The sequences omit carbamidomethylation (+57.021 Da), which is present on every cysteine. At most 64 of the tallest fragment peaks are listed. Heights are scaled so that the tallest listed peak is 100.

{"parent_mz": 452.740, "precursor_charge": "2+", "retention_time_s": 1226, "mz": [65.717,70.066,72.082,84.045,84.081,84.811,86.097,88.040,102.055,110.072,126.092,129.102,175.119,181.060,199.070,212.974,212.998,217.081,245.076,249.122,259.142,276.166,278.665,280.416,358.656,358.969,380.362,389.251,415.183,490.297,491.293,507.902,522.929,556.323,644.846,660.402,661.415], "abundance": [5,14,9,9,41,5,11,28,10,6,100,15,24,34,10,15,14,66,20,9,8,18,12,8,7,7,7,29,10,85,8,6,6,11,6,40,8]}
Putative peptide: DEK[Acetyl]TLTR (0.99)
PTMs: acetylation on K3 | Molecular formula: C37H65N11O15 | Matched intensity: 64% | Bond coverage: 5 of 6 | Species: Homo sapiens | Neutral mass: 903.465 Da | Order not shown by the fragments: D1-E2
Fragment matches: imm(E-18) = 84.045; imm(L/I) = 86.097; a1 = 88.040; imm(E) = 102.055; imm(K(ac)-17) = 126.092; y1 = 175.119; a2 = 217.081; b2 = 245.076; y2-17 = 259.142; y2 = 276.166; y3 = 389.251; b3 = 415.183; y4 = 490.297; y5 = 660.402

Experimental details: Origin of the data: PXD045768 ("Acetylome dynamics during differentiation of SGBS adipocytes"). Organism(s): Homo sapiens. Experimental condition: strain: SGBS; material: differentiating adipocytes (cells); treatment: adipogenic differentiation; extract: acetyl-lysine immunoaffinity enriched peptides. Proteolytic enzyme: trypsin. The measurements were made on Q Exactive HF.